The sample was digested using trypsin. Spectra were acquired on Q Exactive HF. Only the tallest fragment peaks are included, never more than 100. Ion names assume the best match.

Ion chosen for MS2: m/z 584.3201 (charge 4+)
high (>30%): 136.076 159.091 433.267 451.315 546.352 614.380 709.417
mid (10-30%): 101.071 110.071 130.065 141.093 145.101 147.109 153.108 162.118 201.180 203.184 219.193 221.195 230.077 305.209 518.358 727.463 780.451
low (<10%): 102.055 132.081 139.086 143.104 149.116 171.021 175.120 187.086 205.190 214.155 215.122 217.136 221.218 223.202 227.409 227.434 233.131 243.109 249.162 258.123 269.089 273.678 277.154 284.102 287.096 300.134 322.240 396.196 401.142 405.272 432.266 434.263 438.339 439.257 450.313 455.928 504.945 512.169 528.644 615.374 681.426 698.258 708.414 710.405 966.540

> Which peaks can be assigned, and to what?
y1 +K[iTRAQ8plex] (451.315), y2 +Y (614.380), y3 +I (727.463), b1 +[iTRAQ8plex]-Q (433.267), b2 +L (546.352), b3 +Y (709.417), b4 +A (780.451), b5 +W (966.540), a1 (405.272), a2 (518.358), a3 (681.426), int ND (230.077), int NQ (243.109), int AW (258.123), int LY (277.154), int NDG (287.096), int NDGN (401.142), Imm-Q (101.071), Imm-Y (136.076), Imm-W (159.091), whole tag (305.209)

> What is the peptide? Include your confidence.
{"[iTRAQ8plex]-QLYAWNDGNQIIYK[iTRAQ8plex]": "99%"}

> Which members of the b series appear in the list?
b1, b2, b3, b4 and b5.